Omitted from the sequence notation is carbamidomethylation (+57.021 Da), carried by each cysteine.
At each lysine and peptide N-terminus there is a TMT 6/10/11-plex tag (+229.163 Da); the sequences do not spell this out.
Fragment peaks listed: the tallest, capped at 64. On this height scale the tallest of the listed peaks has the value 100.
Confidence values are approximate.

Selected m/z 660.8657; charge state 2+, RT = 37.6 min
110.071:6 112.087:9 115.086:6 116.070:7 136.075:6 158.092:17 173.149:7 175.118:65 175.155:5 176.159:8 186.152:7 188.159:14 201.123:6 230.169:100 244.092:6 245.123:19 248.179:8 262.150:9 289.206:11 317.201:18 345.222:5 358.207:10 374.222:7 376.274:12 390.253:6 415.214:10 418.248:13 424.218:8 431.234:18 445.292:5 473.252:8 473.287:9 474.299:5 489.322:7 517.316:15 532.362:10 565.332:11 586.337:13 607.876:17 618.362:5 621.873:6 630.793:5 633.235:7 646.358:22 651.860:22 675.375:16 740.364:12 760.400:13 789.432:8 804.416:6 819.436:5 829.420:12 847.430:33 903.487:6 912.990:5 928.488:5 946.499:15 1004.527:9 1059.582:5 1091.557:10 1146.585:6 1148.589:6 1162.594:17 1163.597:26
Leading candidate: STVENSVLSR
Assignment confidence: very strong
PTMs: only the fixed ones | Molecular formula: C52[13C]4H98N15[15N]O20 | Share of listed intensity explained: 61% | Bonds covered: 9 of 9 | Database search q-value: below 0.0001 | From protein: Tudor domain-containing protein 3 (Tdrd3, Q91W18) | Protein positions: 438-447 | Neutral mass: 1319.717 Da | Order not shown by the fragments: none
Labelled peaks:
- imm. R-NH3, 112.087
- y1-NH3, 158.092
- y1, 175.118
- internal TV, 201.123
- whole tag, 230.169
- internal EN, 244.092
- y2-NH3, 245.123
- y2, 262.150
- a1, 289.206
- b1, 317.201
- y3-NH3, 358.207
- a2, 390.253
- b2, 418.248
- y4, 474.299
- a3, 489.322
- b3, 517.316
- a4, 618.362
- b4, 646.358
- precursor-H2O++, 651.860
- y6, 675.375
- b5, 760.400
- y7, 804.416
- a6, 819.436
- b6-H2O, 829.420
- b6, 847.430
- y8, 903.487
- b7-H2O, 928.488
- b7, 946.499
- y9, 1004.527
- b8, 1059.582

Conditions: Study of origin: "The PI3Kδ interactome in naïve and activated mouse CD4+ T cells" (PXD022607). Material from Mus musculus was analysed. Sample conditions: material: CD4+ T cell blasts; extract: streptavidin affinity purification; mixed: p110δ-AviTag vs control pull-down, unstimulated vs TCR-stimulated. For digestion, trypsin was used. Measured on Q Exactive Plus (HCD).